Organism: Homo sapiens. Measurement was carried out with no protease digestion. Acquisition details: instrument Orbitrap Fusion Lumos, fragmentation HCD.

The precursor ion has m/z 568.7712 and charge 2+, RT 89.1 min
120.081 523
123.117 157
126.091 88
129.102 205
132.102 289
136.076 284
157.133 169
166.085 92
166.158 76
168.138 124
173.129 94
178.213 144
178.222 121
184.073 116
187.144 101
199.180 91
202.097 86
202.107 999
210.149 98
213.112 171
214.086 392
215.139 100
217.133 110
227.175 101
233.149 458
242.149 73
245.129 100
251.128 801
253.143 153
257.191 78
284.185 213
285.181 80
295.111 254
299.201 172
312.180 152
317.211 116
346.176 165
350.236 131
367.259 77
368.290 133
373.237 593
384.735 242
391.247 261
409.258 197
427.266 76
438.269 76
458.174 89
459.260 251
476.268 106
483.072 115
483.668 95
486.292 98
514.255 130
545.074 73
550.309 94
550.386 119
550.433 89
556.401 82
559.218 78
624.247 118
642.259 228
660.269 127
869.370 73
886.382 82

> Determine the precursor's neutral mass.
Mass (neutral) 1135.528 Da, computed as (m/z − 1.00728) × 2.

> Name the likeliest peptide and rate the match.
#1 FM[Oxidation]YTTPFTL (very strong, 99%)

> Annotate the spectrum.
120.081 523 imm(F)
123.117 157 ?
126.091 88 ?
129.102 205 ?
132.102 289 y1
136.076 284 imm(Y)
157.133 169 ?
166.085 92 ?
166.158 76 ?
168.138 124 ?
173.129 94 ?
178.213 144 ?
178.222 121 ?
184.073 116 ?
187.144 101 ?
199.180 91 ?
202.097 86 ?
202.107 999 ?
210.149 98 ?
213.112 171 ?
214.086 392 ?
215.139 100 y2-18
217.133 110 ?
227.175 101 ?
233.149 458 y2
242.149 73 ?
245.129 100 ?
251.128 801 ?
253.143 153 ?
257.191 78 ?
284.185 213 ?
285.181 80 ?
295.111 254 b2
299.201 172 ?
312.180 152 ?
317.211 116 ?
346.176 165 internal TPF
350.236 131 ?
367.259 77 ?
368.290 133 ?
373.237 593 ?
384.735 242 ?
391.247 261 ?
409.258 197 ?
427.266 76 ?
438.269 76 ?
458.174 89 b3
459.260 251 y4-18
476.268 106 ?
483.072 115 ?
483.668 95 ?
486.292 98 ?
514.255 130 ?
545.074 73 ?
550.309 94 ?
550.386 119 ?
550.433 89 ?
556.401 82 ?
559.218 78 b4
624.247 118 ?
642.259 228 b5-18
660.269 127 b5
869.370 73 ?
886.382 82 b7-18

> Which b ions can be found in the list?
b2, b3, b4 and b5.

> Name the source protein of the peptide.
Dedicator of cytokinesis protein 8 (DOCK8, Q8NF50), residues 1893 to 1901.

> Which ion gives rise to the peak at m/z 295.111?
Ion b2 is the peak at m/z 295.111: the first 2 residues (FM), charge 1+.